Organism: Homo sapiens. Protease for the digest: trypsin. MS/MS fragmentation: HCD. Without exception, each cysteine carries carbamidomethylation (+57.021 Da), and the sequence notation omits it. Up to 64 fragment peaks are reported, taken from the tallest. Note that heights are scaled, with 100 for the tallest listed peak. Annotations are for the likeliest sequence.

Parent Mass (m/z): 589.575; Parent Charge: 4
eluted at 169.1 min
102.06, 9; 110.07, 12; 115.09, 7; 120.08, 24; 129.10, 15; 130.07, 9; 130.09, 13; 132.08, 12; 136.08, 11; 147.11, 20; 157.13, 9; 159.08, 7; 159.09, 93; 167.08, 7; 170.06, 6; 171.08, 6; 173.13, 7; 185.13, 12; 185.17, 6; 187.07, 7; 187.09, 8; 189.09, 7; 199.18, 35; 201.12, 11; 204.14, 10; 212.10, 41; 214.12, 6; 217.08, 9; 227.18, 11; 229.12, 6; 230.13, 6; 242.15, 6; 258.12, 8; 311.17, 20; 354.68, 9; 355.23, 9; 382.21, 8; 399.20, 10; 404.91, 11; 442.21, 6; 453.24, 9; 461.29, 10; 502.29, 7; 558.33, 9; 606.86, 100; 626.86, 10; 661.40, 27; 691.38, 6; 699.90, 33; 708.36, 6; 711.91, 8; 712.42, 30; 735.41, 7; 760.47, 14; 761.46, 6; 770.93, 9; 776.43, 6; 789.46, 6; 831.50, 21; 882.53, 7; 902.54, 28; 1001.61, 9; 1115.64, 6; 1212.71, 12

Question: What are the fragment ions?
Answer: 147.11 (y1 +K), 461.29 (y4 +TGR), 661.40 (y6 +SI), 760.47 (y7 +V), 831.50 (y8 +A), 902.54 (y9 +A), 1001.61 (y10 +V), 1115.64 (y11 +N), 558.33 (y11^2), 1212.71 (y12 +P), 606.86 (y12^2), 404.91 (y12^3), 699.90 (y13^2 +W), 735.41 (y14^2 +A), 770.93 (y15^2 +A), 227.18 (b2 +LI), 129.10 (y1-H2O), 130.09 (y1-NH3), 691.38 (y13-NH3^2), 199.18 (a2), 159.08 (internal TG), 173.13 (internal SI-CO), 187.07 (internal DA), 201.12 (internal SI), 212.10 (internal PN), 214.12 (internal NV), 229.12 (internal ID), 230.13 (internal AW-CO), 242.15 (internal VAA), 258.12 (internal AW), 311.17 (internal PNV), 382.21 (internal PNVA), 453.24 (internal PNVAA), 102.06 (Imm-E), 159.09 (Imm-W)

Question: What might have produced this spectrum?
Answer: {"LIDAETTAAAWPNVAAVSITGRK": "near certain"}

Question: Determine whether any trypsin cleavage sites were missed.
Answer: The peptide has 1, after R22.

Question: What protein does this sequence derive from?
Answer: Triokinase/FMN cyclase (TKFC, Q3LXA3), residues 326 to 348.

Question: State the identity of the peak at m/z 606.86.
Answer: m/z 606.86 is labelled y12^2, which refers to the last 12 residues (PNVAAVSITGRK), charge 2+.

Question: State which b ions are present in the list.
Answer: b2.